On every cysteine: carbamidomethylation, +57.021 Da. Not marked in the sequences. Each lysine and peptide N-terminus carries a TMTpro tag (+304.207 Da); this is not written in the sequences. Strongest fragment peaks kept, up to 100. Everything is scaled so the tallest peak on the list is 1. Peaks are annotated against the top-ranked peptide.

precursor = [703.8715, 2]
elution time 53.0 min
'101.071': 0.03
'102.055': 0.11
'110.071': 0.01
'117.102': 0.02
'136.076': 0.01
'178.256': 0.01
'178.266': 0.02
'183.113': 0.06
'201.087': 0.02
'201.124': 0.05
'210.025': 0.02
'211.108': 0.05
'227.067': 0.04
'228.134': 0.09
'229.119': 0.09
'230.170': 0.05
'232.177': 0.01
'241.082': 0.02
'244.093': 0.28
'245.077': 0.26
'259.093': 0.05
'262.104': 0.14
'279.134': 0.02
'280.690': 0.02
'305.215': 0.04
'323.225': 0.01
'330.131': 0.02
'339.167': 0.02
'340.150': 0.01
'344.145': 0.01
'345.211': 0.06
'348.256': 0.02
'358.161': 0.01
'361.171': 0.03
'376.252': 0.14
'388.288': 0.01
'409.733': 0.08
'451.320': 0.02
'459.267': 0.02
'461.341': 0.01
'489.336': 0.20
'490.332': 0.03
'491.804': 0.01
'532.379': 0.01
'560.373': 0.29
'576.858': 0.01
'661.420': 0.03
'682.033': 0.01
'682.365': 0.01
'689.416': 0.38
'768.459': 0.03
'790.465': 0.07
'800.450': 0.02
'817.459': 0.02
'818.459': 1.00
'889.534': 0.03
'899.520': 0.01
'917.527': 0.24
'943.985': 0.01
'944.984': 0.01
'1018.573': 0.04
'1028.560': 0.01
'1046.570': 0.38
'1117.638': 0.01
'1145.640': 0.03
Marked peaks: Imm-Q 101.071, Imm-E 102.055, int(AE) 201.087, int(EV-CO) 201.124, int(EV-H2O) 211.108, int(VQ) 228.134, int(EV) 229.119, int(EE-H2O) 241.082, y2-H2O 244.093, y2-NH3 245.077, int(EE) 259.093, y2 262.104, intact tag 305.215, int(AEE) 330.131, int(EEV-H2O) 340.150, y3-NH3 344.145, a1 348.256, int(EEV) 358.161, y3 361.171, b1 376.252, a2 461.341, b2 489.336, a3 532.379, b3 560.373, a4 661.420, b4 689.416, a5 790.465, b5-H2O 800.450, b5 818.459, a6 889.534, b6-H2O 899.520, b6 917.527, a7 1018.573, b7-H2O 1028.560, b7 1046.570, a8 1117.638, b8 1145.640
Peptide: ALAEEVEVQD (0.99)
Elemental formula: C54[13C]7H100N12[15N]2O23
Monoisotopic mass: 1405.7261 Da
Mass error: +1.6 ppm
Explained intensity: 86%
Specificity: one end was not made by the enzyme

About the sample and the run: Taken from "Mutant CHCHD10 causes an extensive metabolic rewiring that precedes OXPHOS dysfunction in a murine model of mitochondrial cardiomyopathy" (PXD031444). The material is from Mus musculus. Sample details: material: heart. The peptides result from digestion with trypsin. The fragmentation method was HCD, and the measurements were made on Orbitrap Fusion Lumos.